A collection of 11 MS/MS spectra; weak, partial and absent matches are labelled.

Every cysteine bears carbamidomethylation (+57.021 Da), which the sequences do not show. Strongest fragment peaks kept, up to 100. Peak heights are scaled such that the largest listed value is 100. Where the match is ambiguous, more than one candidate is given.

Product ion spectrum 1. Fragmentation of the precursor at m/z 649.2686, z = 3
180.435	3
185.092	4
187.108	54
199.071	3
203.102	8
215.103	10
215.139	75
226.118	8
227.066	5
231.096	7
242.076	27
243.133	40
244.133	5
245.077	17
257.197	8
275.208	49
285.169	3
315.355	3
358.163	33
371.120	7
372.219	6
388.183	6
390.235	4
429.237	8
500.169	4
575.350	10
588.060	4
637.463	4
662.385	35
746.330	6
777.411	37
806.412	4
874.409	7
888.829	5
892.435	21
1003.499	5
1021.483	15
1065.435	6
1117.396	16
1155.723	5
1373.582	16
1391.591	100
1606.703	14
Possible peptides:
1. QECHCHAGWAPPHCAK, probability 60%
2. another sequence or form, probability 40%
What each peak is:
1391.59  y12+

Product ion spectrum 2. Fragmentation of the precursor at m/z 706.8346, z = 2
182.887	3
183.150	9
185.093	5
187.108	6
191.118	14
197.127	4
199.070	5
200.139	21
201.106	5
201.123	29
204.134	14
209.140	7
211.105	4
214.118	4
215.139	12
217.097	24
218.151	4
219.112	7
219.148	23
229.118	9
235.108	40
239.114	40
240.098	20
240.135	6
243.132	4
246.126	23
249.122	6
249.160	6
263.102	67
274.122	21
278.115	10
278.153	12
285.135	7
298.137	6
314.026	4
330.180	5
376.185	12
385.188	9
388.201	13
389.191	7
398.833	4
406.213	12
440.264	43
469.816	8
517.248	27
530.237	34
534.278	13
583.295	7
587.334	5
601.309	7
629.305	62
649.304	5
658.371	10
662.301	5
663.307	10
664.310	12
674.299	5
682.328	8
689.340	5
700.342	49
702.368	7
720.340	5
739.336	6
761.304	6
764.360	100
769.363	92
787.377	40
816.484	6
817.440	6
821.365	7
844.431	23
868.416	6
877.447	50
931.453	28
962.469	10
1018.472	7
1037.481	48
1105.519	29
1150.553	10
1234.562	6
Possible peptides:
1. FDLCLTEQQMK, probability 90%
Chemical formula: C60H97N15O20S2; Precursor mass error: +5.0 ppm; Cleavages seen: 8 of 10; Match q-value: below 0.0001; Protein match: Large ribosomal subunit protein bL19m (MRPL19, P49406); Taxon: Homo sapiens
What each peak is:
235.11  a2+
263.10  b2+
278.15  y2+
376.19  b3+
388.20  y3-H2O+
389.19  y3-NH3+
406.21  y3+
517.25  y4-NH3+
534.28  y4+
649.30  b5+
663.31  y5+
764.36  y6+
877.45  y7+
1037.48  y8+
1150.55  y9+

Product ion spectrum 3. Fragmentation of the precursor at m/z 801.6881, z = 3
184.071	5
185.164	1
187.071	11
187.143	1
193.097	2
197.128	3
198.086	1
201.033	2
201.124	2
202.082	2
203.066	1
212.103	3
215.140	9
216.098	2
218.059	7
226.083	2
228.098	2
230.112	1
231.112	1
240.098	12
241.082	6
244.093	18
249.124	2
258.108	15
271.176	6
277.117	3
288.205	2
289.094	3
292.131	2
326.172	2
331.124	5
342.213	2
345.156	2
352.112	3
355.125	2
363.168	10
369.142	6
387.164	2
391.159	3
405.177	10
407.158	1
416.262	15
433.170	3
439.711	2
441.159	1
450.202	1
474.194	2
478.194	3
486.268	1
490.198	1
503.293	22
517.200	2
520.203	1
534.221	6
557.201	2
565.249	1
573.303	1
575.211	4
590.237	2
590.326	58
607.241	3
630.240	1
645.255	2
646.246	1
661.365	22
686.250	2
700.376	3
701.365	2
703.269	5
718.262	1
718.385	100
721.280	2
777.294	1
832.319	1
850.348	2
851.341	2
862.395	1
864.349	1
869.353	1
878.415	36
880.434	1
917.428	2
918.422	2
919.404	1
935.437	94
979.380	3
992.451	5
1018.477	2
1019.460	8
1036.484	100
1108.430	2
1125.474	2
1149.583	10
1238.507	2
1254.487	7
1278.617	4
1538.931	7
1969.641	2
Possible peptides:
1. GEGFSDQFEQEITGCGASSGALR, probability 99%
Chemical formula: C99H151N29O39S; Precursor mass error: -0.8 ppm; Cleavages seen: 16 of 22; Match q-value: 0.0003; Protein match: DENN domain-containing protein 1C (DENND1C, Q8IV53); Taxon: Homo sapiens
What each peak is:
187.07  b2+
187.14  internal IT-CO
197.13  internal IT-H2O
203.07  internal SD
215.14  internal IT
216.10  a3+
218.06  internal GC
226.08  b3-H2O+
230.11  internal EQ-CO
240.10  internal EQ-H2O
244.09  b3+
249.12  internal FE-CO
258.11  internal EQ
271.18  y2-NH3+
277.12  internal FE
288.21  y2+
289.09  internal CGA
292.13  internal GFS
331.12  internal SDQ
342.21  y3-NH3+
363.17  a4+
387.16  internal QFE-H2O
391.16  b4+
405.18  internal QFE
407.16  internal GFSD
416.26  y4+
439.71  y9++
450.20  a5+
478.19  b5+
486.27  y5-NH3+
503.29  y5+
520.20  internal DQFE
534.22  internal FEQE
573.30  y6-NH3+
575.21  b6-H2O+
590.33  y6+
661.37  y7+
700.38  y8-H2O+
703.27  b7-H2O+
718.39  y8+
721.28  b7+
878.42  y9+
917.43  y10-H2O+
935.44  y10+
979.38  b9-H2O+
1018.48  y11-H2O+
1019.46  y11-NH3+
1036.48  y11+
1108.43  b10-NH3+
1254.49  b11+
1278.62  y13+

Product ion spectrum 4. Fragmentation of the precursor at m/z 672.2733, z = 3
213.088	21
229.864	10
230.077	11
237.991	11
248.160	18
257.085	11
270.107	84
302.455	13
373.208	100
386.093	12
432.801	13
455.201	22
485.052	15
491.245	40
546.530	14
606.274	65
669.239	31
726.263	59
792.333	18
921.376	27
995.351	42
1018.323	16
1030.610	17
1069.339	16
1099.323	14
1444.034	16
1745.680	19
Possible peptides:
1. HADNCAGPDGVEGENGGETK at M+1, probability 85%
2. another sequence or form, probability 15%
Chemical formula: C78H120N26O35S; Cleavages seen: 4 of 19
What each peak is:
248.16  y2+
270.11  internal GPD
491.25  y5+
669.24  b6+
726.26  b7+

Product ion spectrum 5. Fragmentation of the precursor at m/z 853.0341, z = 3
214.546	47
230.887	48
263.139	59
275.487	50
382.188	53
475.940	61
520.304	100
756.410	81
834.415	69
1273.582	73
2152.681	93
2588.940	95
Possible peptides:
1. YVSLENQHCELCNSCTSKDGR, probability 60%
2. another sequence or form, probability 40%
What each peak is:
263.14  b2+
834.42  b7+

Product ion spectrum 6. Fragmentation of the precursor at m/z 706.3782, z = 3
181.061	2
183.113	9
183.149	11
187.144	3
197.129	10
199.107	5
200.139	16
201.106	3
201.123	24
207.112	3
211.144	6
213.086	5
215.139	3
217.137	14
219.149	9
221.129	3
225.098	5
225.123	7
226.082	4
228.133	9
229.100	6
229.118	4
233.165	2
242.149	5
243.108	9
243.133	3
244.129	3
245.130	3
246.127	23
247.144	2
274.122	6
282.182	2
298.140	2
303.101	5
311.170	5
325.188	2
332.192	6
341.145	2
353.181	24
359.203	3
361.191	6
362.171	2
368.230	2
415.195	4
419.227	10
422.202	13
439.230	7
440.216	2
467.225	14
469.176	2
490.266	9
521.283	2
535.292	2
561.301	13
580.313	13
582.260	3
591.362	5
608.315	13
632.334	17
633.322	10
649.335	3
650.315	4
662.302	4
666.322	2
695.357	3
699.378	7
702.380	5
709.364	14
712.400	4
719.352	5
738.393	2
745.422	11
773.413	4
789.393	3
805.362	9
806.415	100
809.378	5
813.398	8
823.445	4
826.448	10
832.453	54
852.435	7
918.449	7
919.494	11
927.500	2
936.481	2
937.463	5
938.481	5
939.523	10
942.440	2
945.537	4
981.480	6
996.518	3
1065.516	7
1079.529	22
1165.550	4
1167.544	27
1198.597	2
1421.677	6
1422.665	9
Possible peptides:
1. VKQENLNLVCIPTSFQAR, probability 99%
Chemical formula: C92H153N27O28S; Precursor mass error: +1.4 ppm; Cleavages seen: 10 of 17; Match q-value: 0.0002; Protein match: Ribose-5-phosphate isomerase (RPIA, P49247); Taxon: Homo sapiens
What each peak is:
211.14  b2-NH3+
521.28  y4+
608.32  y5+
709.36  y6+
712.40  b6+
789.39  y7-NH3+
806.42  y7+
826.45  b7+
919.49  y8+
936.48  b16++
939.52  b8+
1079.53  y9+

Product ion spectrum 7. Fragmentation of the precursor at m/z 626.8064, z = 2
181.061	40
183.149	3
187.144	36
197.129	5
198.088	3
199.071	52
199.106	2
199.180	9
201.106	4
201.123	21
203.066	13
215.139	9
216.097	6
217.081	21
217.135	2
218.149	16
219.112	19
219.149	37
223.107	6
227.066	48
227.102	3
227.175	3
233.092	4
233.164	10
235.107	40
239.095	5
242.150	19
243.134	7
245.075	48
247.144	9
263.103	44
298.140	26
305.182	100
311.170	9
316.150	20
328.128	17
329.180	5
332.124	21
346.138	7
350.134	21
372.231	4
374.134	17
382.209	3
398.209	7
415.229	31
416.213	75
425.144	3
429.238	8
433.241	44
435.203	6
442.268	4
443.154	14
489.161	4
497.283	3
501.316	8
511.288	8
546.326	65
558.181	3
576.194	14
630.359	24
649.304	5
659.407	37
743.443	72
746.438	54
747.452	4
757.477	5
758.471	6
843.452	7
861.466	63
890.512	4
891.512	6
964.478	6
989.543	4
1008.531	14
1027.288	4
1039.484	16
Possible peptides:
1. EDFDSLLQSAK, probability 99%
Chemical formula: C54H85N13O21; Precursor mass error: -0.0 ppm; Cleavages seen: 8 of 10; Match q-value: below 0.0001; Protein match: Amino acid transporter heavy chain SLC3A2 (SLC3A2, P08195); Taxon: Homo sapiens
What each peak is:
198.09  internal QS-H2O
199.18  internal LL-CO
201.12  y2-NH3+
203.07  internal DS
216.10  internal QS
217.08  a2+
218.15  y2+
227.07  b2-H2O+
227.18  internal LL
235.11  internal DF-CO
242.15  internal LQ
245.08  b2+
263.10  internal DF
298.14  internal DSL-H2O
305.18  y3+
311.17  internal LQS-H2O
316.15  internal DSL
329.18  internal LQS
332.12  internal FDS-H2O
350.13  internal FDS
374.13  b3-H2O+
415.23  y4-H2O+
416.21  y4-NH3+
433.24  y4+
442.27  internal SLLQ
489.16  b4-H2O+
546.33  y5+
576.19  b5-H2O+
659.41  y6+
746.44  y7+
843.45  y8-H2O+
861.47  y8+
1008.53  y9+

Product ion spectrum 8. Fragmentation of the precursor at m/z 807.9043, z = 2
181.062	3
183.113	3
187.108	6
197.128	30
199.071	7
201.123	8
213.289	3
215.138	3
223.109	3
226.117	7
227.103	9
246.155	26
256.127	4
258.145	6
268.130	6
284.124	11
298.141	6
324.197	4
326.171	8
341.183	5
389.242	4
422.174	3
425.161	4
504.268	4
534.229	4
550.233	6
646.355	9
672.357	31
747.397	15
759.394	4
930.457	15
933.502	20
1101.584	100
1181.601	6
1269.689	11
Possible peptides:
1. ESEPAPASVTALTDAR, probability 90%
Chemical formula: C67H111N19O27; Precursor mass error: +2.7 ppm; Cleavages seen: 6 of 15; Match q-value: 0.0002; Protein match: Heat shock factor protein 1 (HSF1, Q00613); Taxon: Homo sapiens
What each peak is:
183.11  internal VT-H2O
187.11  internal SV
197.13  internal LT-H2O
199.07  b2-H2O+
201.12  internal VT
215.14  internal LT
227.10  internal EP
246.16  y2+
256.13  internal PAS
258.15  internal ASV
298.14  internal EPA
425.16  b4-H2O+
646.36  y6+
747.40  y7+
933.50  y9+
1101.58  y11+
1269.69  y13+

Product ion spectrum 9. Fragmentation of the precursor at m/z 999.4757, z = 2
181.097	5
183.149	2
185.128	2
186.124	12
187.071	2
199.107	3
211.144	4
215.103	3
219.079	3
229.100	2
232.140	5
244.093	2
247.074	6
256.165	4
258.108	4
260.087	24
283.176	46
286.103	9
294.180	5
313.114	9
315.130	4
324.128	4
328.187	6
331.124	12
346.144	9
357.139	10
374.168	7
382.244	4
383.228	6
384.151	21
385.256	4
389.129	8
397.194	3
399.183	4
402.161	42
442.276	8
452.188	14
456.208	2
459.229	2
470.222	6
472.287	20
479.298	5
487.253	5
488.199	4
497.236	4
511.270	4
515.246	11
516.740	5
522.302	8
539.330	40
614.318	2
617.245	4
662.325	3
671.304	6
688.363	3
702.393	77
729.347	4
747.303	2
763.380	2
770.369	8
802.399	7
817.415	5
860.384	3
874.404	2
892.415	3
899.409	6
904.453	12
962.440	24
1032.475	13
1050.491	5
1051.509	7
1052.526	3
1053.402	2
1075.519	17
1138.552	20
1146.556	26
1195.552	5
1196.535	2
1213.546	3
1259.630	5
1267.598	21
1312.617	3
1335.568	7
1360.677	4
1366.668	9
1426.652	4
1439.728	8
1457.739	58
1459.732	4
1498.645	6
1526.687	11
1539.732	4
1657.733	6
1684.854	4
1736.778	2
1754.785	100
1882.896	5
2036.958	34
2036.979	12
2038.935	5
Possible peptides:
1. (-17.03)-QMELVSVEAQSSPGLHM(+15.99)R, probability 45%
2. another sequence or form, probability 55%
What each peak is:
671.30  b6+
770.37  b7+
899.41  b8+
1426.65  b14+
1539.73  b15+

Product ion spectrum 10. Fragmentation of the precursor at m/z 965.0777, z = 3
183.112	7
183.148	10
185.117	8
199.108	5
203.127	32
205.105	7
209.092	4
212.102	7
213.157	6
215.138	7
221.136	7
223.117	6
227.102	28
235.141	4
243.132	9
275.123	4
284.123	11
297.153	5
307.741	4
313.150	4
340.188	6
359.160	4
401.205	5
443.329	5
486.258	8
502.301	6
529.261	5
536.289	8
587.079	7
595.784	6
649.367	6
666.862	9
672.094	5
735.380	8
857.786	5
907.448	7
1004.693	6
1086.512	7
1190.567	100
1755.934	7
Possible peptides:
1. SRM(+15.99)ESQLENVETPMSYKCNECER, probability 50%
2. SRMESQLENVETPM(+15.99)SYKCNECER, probability 10%
3. another sequence or form, probability 40%
The site of the modification is ambiguous.
What each peak is, assuming the first:
595.78  b10++
1190.57  b10+

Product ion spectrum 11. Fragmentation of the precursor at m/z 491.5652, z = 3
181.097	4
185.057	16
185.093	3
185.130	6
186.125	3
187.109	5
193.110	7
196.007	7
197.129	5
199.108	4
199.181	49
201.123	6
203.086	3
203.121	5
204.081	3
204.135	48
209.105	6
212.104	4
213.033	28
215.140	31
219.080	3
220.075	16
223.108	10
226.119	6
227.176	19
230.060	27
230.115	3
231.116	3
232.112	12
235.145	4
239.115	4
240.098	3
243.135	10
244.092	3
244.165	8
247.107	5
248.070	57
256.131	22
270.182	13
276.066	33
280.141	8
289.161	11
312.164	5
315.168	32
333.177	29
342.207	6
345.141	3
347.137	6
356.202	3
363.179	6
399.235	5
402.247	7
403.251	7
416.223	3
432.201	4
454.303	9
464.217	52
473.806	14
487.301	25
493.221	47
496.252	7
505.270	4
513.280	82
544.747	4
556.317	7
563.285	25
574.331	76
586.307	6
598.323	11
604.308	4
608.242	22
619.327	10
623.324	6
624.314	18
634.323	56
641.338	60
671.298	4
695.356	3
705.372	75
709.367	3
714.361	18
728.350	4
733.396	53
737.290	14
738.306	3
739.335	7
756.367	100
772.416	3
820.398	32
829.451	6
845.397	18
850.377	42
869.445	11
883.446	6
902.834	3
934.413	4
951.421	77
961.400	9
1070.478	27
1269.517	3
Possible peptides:
1. LEAAHTLEDCASR, probability 99%
Chemical formula: C59H97N19O23S; Precursor mass error: +0.8 ppm; Cleavages seen: 7 of 12; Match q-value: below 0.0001; Protein match: Kinesin light chain 2 (KLC2, Q9H0B6); Taxon: Homo sapiens
What each peak is:
215.14  a2+
243.14  b2+
312.16  b6++
493.22  y4+
544.75  y9++
608.24  y5+
623.32  b6+
671.30  y12-H2O++
737.29  y6+
850.38  y7+
951.42  y8+
1070.48  y9-H2O+

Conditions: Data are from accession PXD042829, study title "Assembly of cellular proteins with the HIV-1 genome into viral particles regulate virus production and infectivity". The analysed material came from Homo sapiens. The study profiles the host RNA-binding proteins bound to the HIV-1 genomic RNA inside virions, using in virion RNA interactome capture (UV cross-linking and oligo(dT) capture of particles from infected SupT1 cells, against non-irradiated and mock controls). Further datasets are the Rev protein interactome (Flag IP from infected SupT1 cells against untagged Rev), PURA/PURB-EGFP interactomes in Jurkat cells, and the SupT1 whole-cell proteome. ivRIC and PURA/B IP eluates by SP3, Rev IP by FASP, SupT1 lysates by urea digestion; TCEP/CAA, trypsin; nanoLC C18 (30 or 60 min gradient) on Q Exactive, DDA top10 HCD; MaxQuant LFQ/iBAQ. The digest was prepared with trypsin. The instrument in this experiment was Q Exactive. Note that fragments of known charge are reported as if singly charged.